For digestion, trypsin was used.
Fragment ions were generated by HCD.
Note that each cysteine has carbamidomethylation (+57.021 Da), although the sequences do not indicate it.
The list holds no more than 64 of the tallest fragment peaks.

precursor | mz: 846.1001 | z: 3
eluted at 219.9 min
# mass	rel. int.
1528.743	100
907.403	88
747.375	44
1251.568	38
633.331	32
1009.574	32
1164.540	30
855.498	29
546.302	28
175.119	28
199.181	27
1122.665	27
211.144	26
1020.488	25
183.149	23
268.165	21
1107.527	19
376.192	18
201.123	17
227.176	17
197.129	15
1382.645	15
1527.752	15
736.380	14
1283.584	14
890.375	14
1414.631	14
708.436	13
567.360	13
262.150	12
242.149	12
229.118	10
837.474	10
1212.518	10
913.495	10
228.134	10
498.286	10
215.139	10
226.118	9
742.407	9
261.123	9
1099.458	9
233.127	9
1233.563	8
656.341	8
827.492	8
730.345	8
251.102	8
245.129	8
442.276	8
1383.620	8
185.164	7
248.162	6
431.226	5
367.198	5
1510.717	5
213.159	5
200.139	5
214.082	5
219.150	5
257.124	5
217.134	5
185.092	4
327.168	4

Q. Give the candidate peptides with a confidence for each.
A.
  LPLSSPIFPGLYSGSLCNSGLNSR (confident, 99%)

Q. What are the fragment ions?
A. 175.12 (y(1)), 183.15 (a(2)), 185.09 (int SP), 200.14 (int LN-CO), 201.12 (int LS), 211.14 (b(2)), 228.13 (int LN), 245.13 (y(2)-NH3), 251.10 (int YS), 262.15 (y(2)), 268.17 (int PGL), 376.19 (y(3)), 431.23 (int PGLY), 498.29 (b(5)), 546.30 (y(5)), 633.33 (y(6)), 708.44 (b(7)), 730.35 (y(7)-NH3), 747.38 (y(7)), 837.47 (b(8)-H2O), 855.50 (b(8)), 890.38 (y(8)-NH3), 907.40 (y(8)), 1009.57 (b(10)), 1020.49 (y(9)), 1107.53 (y(10)), 1122.67 (b(11)), 1164.54 (y(11)), 1233.56 (y(12)-H2O), 1251.57 (y(12)), 1414.63 (y(13)), 1510.72 (y(14)-NH3), 1527.75 (y(14))

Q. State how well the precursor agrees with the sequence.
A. The m/z should be 846.1003 in theory, so the error is -0.3 ppm.

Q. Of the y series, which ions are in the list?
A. y1, y2, y3, y5, y6, y7, y8, y9, y10, y11, y12, y13 and y14.

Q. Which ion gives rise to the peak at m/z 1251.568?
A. The peak at m/z 1251.568 is the ion y(12), which here means the last 12 residues (SGSLCNSGLNSR), charge 1+.